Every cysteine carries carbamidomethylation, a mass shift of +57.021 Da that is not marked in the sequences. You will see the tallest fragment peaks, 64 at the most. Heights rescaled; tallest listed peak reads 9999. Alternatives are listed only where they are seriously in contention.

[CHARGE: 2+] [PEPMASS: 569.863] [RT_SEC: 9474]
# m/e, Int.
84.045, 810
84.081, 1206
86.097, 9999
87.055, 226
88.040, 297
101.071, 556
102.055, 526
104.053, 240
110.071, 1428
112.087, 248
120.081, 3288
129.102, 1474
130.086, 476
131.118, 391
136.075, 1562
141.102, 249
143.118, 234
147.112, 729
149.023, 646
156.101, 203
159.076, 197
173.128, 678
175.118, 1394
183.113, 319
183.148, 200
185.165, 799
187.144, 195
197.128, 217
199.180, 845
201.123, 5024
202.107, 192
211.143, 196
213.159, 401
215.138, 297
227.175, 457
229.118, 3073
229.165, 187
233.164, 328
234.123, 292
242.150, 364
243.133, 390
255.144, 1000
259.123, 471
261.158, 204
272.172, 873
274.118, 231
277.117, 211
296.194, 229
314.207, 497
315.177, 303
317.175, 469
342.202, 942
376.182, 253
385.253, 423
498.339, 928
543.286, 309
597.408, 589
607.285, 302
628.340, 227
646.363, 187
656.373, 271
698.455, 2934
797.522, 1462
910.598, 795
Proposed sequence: DILVTVLLPR
Match confidence: near certain, 99%
Modifications: none | Calculated mass: 1137.7121 Da | Matched intensity: 59% | Protein: Serine/threonine-protein phosphatase 4 regulatory subunit 4-like (A0A5K4F325) | Protein's organism: Schistosoma mansoni | Neutral mass: 1137.711 Da
Labelled peaks: immonium L/I 86.097; a1 88.040; immonium R-NH3 112.087; y1 175.118; int(LP-CO) 183.148; int(LV-CO) 185.165; int(IL-CO) 199.180; a2 201.123; int(LP) 211.143; int(LV) 213.159; int(IL) 227.175; b2 229.118; y2-NH3 255.144; y2 272.172; a3 314.207; b3 342.202; y3 385.253; y4 498.339; y5 597.408; y6 698.455; y7 797.522

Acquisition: Organism(s): Schistosoma mansoni. Conditions of this sample: material: male posterior third (back end); time: adult, 45 days after mouse infection; sex: male. Cleaved with trypsin.